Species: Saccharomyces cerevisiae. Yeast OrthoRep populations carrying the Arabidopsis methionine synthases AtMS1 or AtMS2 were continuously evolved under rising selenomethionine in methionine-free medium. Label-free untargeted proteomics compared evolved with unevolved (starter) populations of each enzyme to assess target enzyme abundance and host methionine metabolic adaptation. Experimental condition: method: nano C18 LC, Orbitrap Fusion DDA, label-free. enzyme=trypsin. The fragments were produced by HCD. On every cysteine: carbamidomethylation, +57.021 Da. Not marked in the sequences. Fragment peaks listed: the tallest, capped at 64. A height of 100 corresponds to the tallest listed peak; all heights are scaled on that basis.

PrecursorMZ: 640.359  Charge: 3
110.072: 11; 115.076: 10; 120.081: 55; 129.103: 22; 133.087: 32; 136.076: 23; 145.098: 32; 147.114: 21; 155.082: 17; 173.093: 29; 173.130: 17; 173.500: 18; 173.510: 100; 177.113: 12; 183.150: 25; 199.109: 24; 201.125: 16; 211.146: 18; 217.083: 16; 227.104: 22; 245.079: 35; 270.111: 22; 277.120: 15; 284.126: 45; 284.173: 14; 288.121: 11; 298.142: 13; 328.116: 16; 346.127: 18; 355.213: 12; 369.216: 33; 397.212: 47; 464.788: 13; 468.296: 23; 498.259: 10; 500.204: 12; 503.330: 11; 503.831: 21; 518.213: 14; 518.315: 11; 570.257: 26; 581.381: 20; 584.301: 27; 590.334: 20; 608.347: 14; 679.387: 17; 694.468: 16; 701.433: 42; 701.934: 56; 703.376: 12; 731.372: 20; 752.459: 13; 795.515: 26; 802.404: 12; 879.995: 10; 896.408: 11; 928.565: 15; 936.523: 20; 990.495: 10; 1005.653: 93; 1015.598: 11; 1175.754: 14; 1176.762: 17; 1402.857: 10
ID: ATDETPEGLPLTILLAHK
Estimated confidence: very high
Mods: none
Share of listed intensity explained: 46%
Bond coverage: 12 of 17
Measured neutral mass: 1918.055 Da
Cleavage: one end was not made by the enzyme
Order not shown by the fragments: A1-T2, E4-T5, P6-E7, G8-L9, P10-L11
Labelled peaks: y1 (147.114), y2 (284.173), y3 (355.213), y4 (468.296), y5 (581.381), y6 (694.468), y7 (795.515), y9 (1005.653), y9 2+ (503.330), y11 (1175.754), y13 2+ (701.433), b2 (173.093), b3 (288.121), b5 (518.213), y1-H2O (129.103), b2-H2O (155.082), b3-H2O (270.111), b5-H2O (500.204), b9-H2O (896.408), a2 (145.098), int(PEG) (284.126), int(TDE-H2O) (328.116), int(TDE) (346.127), int(PEGL) (397.212), imm(H) (110.072), y13 2+ isotope (701.934), y11 isotope (1176.762)